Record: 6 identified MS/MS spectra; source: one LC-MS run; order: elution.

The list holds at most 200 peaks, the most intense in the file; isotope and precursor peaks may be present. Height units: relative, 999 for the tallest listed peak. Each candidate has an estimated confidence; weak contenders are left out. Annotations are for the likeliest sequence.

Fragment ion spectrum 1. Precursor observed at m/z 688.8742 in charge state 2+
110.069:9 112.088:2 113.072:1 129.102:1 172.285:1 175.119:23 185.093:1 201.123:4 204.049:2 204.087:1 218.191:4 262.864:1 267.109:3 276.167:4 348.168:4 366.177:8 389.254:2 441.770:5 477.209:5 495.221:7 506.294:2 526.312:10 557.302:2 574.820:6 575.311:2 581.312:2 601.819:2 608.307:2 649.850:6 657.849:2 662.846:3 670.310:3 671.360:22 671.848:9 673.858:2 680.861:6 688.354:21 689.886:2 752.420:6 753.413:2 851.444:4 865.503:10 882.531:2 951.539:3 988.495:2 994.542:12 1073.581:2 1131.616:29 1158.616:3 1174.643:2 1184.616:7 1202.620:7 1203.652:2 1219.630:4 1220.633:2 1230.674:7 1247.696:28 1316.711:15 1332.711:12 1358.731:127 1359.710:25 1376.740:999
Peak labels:
1376.740 → prec
1131.616 → y9-NH3
1247.696 → y10
175.119 → y1
994.542 → y8-NH3
526.312 → y4
865.503 → y7-NH3
110.069 → H immonium
366.177 → b3
1202.620 → b10
1184.616 → b10-H2O
495.221 → b4
1230.674 → y10-NH3
574.820 → y9++
752.420 → y6-NH3
477.209 → b4-H2O
441.770 → y7++
348.168 → b6++
851.444 → b7
201.123 → a2
276.167 → y2
882.531 → y7
506.294 → y8++
988.495 → b8
601.819 → b10++
112.088 → R-NH3 immonium
389.254 → y3
608.307 → b5
Candidate sequences:
* EVHELSRHLTR | 90%
Mass error: +1.3 ppm | Share of listed intensity explained: 80% | Backbone bonds with an ion: 10 of 10 | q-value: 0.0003

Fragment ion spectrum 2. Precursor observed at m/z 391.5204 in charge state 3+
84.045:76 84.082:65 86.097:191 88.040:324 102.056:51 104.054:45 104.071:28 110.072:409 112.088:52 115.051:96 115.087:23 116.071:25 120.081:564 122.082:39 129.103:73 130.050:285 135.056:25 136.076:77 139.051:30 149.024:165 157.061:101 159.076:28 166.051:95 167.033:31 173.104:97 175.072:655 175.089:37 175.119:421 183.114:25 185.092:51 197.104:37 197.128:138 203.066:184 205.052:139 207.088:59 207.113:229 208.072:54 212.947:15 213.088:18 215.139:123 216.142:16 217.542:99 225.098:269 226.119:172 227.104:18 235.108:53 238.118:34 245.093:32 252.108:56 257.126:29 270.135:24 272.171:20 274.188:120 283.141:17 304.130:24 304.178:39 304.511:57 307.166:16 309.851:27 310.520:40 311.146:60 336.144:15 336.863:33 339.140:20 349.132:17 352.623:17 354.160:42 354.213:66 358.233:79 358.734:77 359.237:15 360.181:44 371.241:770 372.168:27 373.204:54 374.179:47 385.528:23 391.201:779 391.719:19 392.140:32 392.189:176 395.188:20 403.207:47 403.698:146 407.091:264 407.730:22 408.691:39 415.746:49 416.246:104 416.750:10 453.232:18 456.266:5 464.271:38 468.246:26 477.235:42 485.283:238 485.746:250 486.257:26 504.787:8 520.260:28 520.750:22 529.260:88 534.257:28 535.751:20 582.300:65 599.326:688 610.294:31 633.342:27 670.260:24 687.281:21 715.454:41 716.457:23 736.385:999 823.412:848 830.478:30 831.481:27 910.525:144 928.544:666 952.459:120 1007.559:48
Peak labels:
736.385 → y6
823.412 → y7
371.241 → y3
599.326 → y5
175.072 → a2
120.081 → F immonium
175.119 → y1
110.072 → H immonium
88.040 → a1
225.098 → int(SH)
485.746 → y8++
485.283 → y4
207.113 → int(SF-CO)
203.066 → b2
403.698 → y7-NH3++
197.128 → int(PV)
274.188 → y2
529.260 → y9++
354.213 → y3-NH3
582.300 → y5-NH3
207.088 → int(SH-H2O)
252.108 → int(HN)
235.108 → int(SF)
112.088 → R-NH3 immonium
403.207 → y7-H2O++
360.181 → y6-NH3++
477.235 → y8-NH3++
197.104 → int(SH-CO)
520.260 → y9-H2O++
372.168 → int(FSH)
670.260 → b6-H2O
520.750 → y9-NH3++
339.140 → int(SHN)
Candidate sequences:
* DSFSHNNPVR | 99%
Mass error: +2.0 ppm | Share of listed intensity explained: 57% | Backbone bonds with an ion: 9 of 9 | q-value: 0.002

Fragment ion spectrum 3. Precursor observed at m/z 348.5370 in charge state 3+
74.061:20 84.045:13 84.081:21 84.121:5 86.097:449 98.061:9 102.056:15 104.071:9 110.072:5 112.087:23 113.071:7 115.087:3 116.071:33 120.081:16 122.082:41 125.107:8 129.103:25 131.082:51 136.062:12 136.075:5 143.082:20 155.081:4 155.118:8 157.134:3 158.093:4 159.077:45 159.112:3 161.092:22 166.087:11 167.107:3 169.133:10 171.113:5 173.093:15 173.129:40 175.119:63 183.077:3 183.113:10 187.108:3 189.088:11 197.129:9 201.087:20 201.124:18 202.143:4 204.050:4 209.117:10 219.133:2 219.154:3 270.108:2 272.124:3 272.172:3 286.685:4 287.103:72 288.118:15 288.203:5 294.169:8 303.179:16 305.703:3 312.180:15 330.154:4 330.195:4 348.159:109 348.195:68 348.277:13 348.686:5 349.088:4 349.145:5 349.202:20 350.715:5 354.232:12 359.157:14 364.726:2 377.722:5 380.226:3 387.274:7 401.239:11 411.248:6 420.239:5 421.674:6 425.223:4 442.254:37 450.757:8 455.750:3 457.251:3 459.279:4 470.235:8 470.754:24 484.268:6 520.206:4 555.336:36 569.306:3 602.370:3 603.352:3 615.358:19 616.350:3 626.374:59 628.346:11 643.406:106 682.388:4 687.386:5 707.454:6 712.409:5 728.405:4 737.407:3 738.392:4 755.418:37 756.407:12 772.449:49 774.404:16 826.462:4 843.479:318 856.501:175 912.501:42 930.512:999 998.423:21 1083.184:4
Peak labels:
930.512 → y8
86.097 → L/I immonium
843.479 → y7
643.406 → y5
175.119 → y1
626.374 → y5-NH3
131.082 → int(SA-CO)
772.449 → y6
159.077 → int(SA)
912.501 → y8-H2O
173.129 → a2
442.254 → y3-NH3
755.418 → y6-NH3
555.336 → y4-NH3
112.087 → R-NH3 immonium
201.087 → int(AE)
201.124 → b2
303.179 → y2
173.093 → int(AE-CO)
102.056 → E immonium
288.118 → int(SAE)
359.157 → int(SAEA)
84.045 → E-H2O immonium
183.113 → b2-H2O
377.722 → y6-H2O++
286.685 → y4++
826.462 → y7-NH3
158.093 → y1-NH3
459.279 → y3
272.124 → int(AEA)
457.251 → y8-NH3++
183.077 → int(AE-H2O)
270.108 → int(SAE-H2O)
Candidate sequences:
* LSAEAIRQR | 99%
Mass error: +0.8 ppm | Share of listed intensity explained: 69% | Backbone bonds with an ion: 8 of 8 | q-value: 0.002

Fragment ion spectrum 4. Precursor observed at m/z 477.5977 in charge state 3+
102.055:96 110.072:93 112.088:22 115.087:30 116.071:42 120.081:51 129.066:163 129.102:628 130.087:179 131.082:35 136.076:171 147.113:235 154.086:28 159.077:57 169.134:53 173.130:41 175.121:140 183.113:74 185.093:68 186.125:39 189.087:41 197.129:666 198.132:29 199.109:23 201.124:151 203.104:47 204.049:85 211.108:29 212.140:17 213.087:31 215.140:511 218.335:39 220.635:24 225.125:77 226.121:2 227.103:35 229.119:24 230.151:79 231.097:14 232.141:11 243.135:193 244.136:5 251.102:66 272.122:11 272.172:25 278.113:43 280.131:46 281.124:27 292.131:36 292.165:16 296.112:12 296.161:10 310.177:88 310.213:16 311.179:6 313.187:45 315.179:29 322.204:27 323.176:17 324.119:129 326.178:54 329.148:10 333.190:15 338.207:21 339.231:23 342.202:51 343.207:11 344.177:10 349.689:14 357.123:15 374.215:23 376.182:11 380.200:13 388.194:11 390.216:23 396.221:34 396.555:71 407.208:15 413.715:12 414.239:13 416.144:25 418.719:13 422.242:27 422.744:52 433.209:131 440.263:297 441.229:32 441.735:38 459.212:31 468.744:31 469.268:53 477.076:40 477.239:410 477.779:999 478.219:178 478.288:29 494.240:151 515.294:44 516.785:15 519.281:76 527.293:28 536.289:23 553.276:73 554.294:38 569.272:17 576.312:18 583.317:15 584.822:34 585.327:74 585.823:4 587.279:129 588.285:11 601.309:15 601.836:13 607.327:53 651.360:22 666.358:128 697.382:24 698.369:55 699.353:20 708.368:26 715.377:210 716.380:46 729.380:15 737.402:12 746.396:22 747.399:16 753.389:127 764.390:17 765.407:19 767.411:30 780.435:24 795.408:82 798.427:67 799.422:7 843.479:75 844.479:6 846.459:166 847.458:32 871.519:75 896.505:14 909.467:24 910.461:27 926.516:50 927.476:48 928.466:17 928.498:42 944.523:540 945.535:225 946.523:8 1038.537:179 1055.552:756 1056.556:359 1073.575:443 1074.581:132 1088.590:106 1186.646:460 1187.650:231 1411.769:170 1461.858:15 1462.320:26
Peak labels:
440.263 → y4
201.124 → a2
175.121 → y1
666.358 → y6
1088.590 → b10
102.055 → a1
110.072 → H immonium
326.178 → y3-NH3
422.744 → b8-H2O++
342.202 → b3
767.411 → y7
211.108 → b2-H2O
272.172 → y2
220.635 → y4++
229.119 → b2
374.215 → b7-H2O++
536.289 → b5
651.360 → y12++
112.088 → R-NH3 immonium
516.785 → y9++
601.836 → y11++
343.207 → b3 iso1
Candidate sequences:
* EVLGHKTPEPAPR | 90%
Mass error: +2.4 ppm | Share of listed intensity explained: 10% | Backbone bonds with an ion: 11 of 12 | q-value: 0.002

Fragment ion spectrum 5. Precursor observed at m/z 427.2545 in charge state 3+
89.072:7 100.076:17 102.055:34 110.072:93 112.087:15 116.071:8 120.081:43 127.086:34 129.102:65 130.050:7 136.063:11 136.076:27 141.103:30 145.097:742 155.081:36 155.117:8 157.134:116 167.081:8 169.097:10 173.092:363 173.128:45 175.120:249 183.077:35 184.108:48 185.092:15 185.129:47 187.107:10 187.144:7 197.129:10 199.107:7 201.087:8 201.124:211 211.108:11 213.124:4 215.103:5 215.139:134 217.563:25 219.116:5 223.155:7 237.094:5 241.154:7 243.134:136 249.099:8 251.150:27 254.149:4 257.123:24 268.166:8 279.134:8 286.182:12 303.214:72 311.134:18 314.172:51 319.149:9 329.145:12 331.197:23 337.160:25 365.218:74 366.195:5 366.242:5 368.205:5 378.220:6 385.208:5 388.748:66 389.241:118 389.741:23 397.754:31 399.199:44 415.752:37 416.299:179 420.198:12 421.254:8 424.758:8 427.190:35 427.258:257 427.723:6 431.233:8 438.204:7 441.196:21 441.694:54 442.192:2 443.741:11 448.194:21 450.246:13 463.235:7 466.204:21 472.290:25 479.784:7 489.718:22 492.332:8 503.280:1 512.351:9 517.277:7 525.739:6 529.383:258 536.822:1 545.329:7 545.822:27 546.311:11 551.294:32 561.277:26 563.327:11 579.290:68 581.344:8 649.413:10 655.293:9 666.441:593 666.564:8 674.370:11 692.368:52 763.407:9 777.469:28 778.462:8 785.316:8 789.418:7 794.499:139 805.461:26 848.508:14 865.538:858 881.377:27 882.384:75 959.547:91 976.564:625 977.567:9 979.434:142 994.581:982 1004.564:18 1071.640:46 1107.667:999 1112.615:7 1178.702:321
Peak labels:
1107.667 → y9
994.581 → y8
865.538 → y7
145.097 → a2
976.564 → y8-H2O
666.441 → y5
173.092 → b2
1178.702 → y10
529.383 → y4
427.258 → prec+++
175.120 → y1
416.299 → y3
794.499 → y6
243.134 → int(IE)
215.139 → int(IE-CO)
389.241 → y6-NH3++
157.134 → int(AI-CO)
110.072 → H immonium
303.214 → y2
314.172 → int(AIE)
185.129 → int(AI)
155.081 → b2-H2O
183.077 → int(EA-H2O)
102.055 → E immonium
397.754 → y6++
777.469 → y6-NH3
251.150 → int(HL)
545.822 → y9-NH3++
337.160 → int(AQH)
389.741 → y6-NH3++ iso1
466.204 → int(EAQH)
311.134 → int(EAQ-H2O)
112.087 → R-NH3 immonium
848.508 → y7-NH3
450.246 → int(AQHL)
329.145 → int(EAQ)
649.413 → y5-NH3
977.567 → y8-H2O iso1
512.351 → y4-NH3
581.344 → y10-NH3++
492.332 → int(HLLK)
268.166 → b3-H2O
201.087 → int(EA)
424.758 → y7-NH3++
421.254 → prec-H2O+++
223.155 → int(HL-CO)
545.329 → y9-H2O++
385.208 → int(AIEA)
Candidate sequences:
* TAIEAQHLLKR | 99%
Mass error: +0.7 ppm | Share of listed intensity explained: 80% | Backbone bonds with an ion: 10 of 10 | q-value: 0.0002

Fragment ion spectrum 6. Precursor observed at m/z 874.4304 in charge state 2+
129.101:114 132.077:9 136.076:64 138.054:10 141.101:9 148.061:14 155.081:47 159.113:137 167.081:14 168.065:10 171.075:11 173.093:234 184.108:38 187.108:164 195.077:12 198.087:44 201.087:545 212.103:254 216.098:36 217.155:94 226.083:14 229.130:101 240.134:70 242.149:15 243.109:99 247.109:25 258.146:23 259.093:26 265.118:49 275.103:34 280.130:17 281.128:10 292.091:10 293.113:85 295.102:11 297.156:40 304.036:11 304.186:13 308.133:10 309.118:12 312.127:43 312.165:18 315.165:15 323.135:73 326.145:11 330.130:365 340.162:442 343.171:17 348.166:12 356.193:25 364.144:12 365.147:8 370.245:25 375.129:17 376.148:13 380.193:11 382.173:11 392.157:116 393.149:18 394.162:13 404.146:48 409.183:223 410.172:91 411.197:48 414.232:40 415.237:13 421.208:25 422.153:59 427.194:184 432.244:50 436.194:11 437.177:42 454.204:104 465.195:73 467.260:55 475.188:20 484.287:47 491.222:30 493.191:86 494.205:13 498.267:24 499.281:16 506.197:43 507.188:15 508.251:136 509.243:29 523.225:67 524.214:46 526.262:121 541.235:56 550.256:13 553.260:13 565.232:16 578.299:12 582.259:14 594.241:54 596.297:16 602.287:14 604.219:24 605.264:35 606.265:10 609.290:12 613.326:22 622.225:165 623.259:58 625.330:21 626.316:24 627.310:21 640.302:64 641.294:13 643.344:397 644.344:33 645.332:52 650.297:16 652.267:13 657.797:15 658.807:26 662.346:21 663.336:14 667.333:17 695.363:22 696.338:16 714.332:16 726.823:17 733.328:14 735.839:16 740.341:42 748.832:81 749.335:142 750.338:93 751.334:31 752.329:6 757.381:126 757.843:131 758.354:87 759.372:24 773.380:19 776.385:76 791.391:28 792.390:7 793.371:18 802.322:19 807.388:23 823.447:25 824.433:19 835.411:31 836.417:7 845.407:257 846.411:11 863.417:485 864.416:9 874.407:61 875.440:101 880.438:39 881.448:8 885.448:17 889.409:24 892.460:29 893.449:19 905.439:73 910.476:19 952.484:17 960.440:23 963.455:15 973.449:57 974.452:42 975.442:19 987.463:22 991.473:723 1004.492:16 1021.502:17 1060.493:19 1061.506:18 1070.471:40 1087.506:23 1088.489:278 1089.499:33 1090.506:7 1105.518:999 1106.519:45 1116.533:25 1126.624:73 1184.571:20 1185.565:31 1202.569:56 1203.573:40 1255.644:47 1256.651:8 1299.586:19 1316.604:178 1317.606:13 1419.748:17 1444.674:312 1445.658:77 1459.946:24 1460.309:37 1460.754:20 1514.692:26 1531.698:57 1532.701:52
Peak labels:
1105.518 → b9
991.473 → b8
201.087 → b2
863.417 → b7
340.162 → int(QNP)
643.344 → y6
330.130 → b3
1444.674 → b12
1088.489 → b9-NH3
845.407 → b7-H2O
212.103 → int(NP)
173.093 → a2
427.194 → int(PNQS)
1316.604 → b11
622.225 → b5
187.108 → int(SV)
159.113 → int(SV-CO)
757.843 → b13-NH3++
757.381 → y7
526.262 → int(PNQSV)
454.204 → int(QNPN)
243.109 → int(QN)
217.155 → y2
493.191 → b4
293.113 → int(EY)
465.195 → a4
1126.624 → y10
240.134 → int(EK-H2O)
136.076 → Y immonium
422.153 → int(EEY)
973.449 → b8-H2O
1531.698 → b13
1202.569 → b10
594.241 → a5
1532.701 → b13 iso1
432.244 → y4
265.118 → int(EY-CO)
404.146 → int(EEY-H2O)
484.287 → int(KLQN)
1255.644 → y11
1106.519 → b9 iso1
198.087 → int(QS-H2O)
974.452 → b8-H2O iso1
1203.573 → b10 iso1
414.232 → y4-H2O
297.156 → int(QSV-H2O)
184.108 → int(NP-CO)
216.098 → int(QS)
275.103 → int(EY-H2O)
644.344 → y6 iso1
1089.499 → b9-NH3 iso1
259.093 → int(EE)
658.807 → b11++
1514.692 → b13-NH3
370.245 → int(KLQ)
356.193 → int(LQN)
421.208 → int(YEK)
604.219 → b5-H2O
626.316 → y6-NH3
258.146 → int(EK)
1087.506 → b9-H2O
807.388 → b14-NH3++
625.330 → y6-H2O
475.188 → b4-H2O
1184.571 → b10-H2O
1299.586 → b11-NH3
885.448 → y8
714.332 → b12-NH3++
650.297 → b11-NH3++
242.149 → int(LQ)
315.165 → int(QSV)
1317.606 → b11 iso1
553.260 → b9++
415.237 → y4-H2O iso1
304.186 → y3
326.145 → int(NPN)
846.411 → b7-H2O iso1
864.416 → b7 iso1
1256.651 → y11 iso1
1090.506 → b9-NH3 iso2
Candidate sequences:
* AEEYEKLQNPNQSVV | 99%
Mass error: +2.2 ppm | Share of listed intensity explained: 69% | Backbone bonds with an ion: 11 of 14 | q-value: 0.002

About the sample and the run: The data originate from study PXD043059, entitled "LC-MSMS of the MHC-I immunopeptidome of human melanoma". organism=Homo sapiens. Conditions of this sample: extract: MHC class I immunoprecipitated peptides. Which protease was used? None; the peptides were measured undigested. Instrument for these spectra: orbitrap.